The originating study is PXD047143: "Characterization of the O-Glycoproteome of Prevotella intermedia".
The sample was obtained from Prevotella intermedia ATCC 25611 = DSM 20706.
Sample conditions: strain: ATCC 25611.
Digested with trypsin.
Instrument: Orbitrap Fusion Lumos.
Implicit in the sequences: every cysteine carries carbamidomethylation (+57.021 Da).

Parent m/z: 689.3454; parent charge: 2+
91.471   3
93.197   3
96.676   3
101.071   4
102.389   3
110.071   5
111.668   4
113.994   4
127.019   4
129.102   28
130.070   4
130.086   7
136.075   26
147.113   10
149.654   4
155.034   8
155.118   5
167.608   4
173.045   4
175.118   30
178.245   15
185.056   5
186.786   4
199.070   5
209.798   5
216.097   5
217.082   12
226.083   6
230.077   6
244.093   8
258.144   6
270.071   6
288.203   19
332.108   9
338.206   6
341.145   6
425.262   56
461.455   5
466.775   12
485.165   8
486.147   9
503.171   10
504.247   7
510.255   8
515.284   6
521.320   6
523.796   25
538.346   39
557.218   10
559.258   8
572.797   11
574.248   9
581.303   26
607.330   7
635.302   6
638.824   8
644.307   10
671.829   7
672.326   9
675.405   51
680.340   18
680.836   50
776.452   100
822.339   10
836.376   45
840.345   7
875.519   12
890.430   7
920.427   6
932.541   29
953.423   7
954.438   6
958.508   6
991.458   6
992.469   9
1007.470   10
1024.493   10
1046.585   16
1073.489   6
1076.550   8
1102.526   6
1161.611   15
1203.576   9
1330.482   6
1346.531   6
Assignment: TDDNGVTHLHLR
Probability: 99%
Close rivals: none close
Formula: C57H92N20O20; Monoisotopic mass: 1376.6797 Da; Error: -2.5 ppm; Bonds covered: 11 of 11; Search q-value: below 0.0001
Marked peaks: {"110.071": "imm H", "175.118": "y(1)", "199.070": "b(2)-H2O", "217.082": "b(2)", "230.077": "internal-DN", "258.144": "internal-GVT", "288.203": "y(2)", "332.108": "b(3)", "425.262": "y(3)", "466.775": "y(8)++", "485.165": "b(5)-H2O", "486.147": "b(5)-NH3", "503.171": "b(5)", "515.284": "y(9)-NH3++", "521.320": "y(4)-NH3", "523.796": "y(9)++", "538.346": "y(4)", "572.797": "y(10)-NH3++", "638.824": "y(11)++", "675.405": "y(5)", "680.340": "precursor-H2O++", "680.836": "precursor-NH3++", "776.452": "y(6)", "822.339": "b(8)-H2O", "840.345": "b(8)", "875.519": "y(7)", "932.541": "y(8)", "953.423": "b(9)", "1046.585": "y(9)", "1161.611": "y(10)", "1203.576": "b(11)"}